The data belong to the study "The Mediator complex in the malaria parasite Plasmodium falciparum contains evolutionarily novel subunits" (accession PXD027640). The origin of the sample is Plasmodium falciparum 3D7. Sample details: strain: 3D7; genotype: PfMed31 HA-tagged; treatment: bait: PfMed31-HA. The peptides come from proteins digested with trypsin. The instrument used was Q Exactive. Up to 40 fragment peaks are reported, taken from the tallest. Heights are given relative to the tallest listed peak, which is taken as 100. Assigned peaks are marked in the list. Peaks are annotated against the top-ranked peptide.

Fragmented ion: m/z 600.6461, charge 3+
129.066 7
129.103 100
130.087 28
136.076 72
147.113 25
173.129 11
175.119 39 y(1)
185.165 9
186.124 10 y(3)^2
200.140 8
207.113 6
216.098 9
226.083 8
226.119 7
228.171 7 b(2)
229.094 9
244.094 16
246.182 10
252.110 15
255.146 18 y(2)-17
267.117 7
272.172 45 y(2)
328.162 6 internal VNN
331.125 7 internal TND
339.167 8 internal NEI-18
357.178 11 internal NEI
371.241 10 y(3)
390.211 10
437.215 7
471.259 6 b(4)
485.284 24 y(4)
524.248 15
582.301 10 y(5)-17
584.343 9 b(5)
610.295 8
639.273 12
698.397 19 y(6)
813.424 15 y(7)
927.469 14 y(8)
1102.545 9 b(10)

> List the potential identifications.
VKNEISTTNDVNNVPR
Match probability: 98%